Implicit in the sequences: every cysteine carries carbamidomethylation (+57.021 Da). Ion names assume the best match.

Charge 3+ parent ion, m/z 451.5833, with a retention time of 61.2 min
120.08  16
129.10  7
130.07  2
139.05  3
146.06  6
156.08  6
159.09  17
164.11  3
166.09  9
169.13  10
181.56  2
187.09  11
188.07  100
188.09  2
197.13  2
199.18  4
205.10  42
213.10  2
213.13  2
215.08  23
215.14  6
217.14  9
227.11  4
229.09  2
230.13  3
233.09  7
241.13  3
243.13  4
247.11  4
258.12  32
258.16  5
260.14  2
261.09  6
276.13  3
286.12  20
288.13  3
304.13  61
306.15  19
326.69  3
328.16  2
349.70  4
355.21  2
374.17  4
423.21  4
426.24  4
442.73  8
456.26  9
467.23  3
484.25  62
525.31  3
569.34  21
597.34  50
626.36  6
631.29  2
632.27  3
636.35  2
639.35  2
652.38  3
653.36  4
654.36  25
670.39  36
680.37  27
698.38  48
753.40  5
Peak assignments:
156.08  y(1)
227.11  y(2)
355.21  y(3)
426.24  y(4)
525.31  y(5)
639.35  y(6)
753.40  y(7)
374.17  b(3)
217.14  a(2)
Candidates, best first:
1) IMELINNVAKAH - probable, 90%
Explained intensity: 5%; Bond coverage: 8 of 11; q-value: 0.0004; Measured neutral mass: 1351.728 Da; Cleavage: one end was not made by the enzyme

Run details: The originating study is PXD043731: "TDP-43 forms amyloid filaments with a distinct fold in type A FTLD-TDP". The material is from Homo sapiens. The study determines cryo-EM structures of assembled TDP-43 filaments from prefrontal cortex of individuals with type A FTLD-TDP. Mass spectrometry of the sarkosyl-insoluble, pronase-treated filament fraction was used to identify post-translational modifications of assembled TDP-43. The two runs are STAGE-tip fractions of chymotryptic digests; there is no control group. Digestion of the proteins employed chymotrypsin. Spectra were acquired by HCD fragmentation; the instrument was Orbitrap Eclipse.